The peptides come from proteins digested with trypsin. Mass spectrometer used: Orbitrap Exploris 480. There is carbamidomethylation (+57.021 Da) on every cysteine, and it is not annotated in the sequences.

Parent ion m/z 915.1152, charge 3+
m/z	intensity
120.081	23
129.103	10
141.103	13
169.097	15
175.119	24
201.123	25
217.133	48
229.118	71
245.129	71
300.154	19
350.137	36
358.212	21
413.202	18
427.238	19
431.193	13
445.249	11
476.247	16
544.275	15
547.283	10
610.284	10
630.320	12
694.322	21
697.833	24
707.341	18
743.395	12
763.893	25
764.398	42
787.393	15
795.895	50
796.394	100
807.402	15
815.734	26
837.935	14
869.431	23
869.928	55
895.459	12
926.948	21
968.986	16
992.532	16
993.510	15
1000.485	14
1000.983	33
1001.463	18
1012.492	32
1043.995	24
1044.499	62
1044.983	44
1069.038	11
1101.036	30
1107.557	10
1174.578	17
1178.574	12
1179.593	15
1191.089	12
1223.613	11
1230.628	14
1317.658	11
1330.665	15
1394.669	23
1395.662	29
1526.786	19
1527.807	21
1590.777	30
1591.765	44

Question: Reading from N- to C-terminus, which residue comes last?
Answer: R, arginine.

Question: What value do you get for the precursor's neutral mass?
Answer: With 1.00728 as the proton mass, (m/z − 1.00728) × 3 = 2742.324 Da.

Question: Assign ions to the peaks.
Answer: 229.118 = b(2); 795.895 = y(15)²⁺; 764.398 = y(15)-CH4SO²⁺ iso1; 350.137 = int. SFD; 1000.983 = y(18)²⁺ iso1; 1590.777 = y(15); 1395.662 = y(13) iso1; 763.893 = y(15)-CH4SO²⁺; 201.123 = a(2); 175.119 = y(1); 1043.995 = y(19)²⁺; 697.833 = y(13)²⁺; 120.081 = immonium F; 869.431 = y(16)²⁺; 1394.669 = y(13); 926.948 = y(17)²⁺; 694.322 = y(6); 358.212 = int. PFL; 300.154 = b(3); 1526.786 = y(15)-CH4SO; 707.341 = int. PFLSFD; 413.202 = int. PVTD; 968.986 = b(18)²⁺; 476.247 = y(4); 992.532 = y(9); 787.393 = y(15)-NH3²⁺; 807.402 = y(7); 1330.665 = y(13)-CH4SO; 544.275 = b(5); 1000.485 = y(18)²⁺; 431.193 = int. DAPF; 630.320 = y(6)-CH4SO; 1178.574 = y(11); 547.283 = y(5); 1107.557 = y(10)

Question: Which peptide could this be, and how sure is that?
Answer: IDAPFLSFDFPVTDADGKIM[Oxidation]ASVDR
Est. probability: 0.99

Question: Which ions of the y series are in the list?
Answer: y1, y4, y5, y6, y7, y9, y10, y11, y13, y15, y16, y17, y18 and y19.

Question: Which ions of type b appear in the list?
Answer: b2, b3, b5 and b18.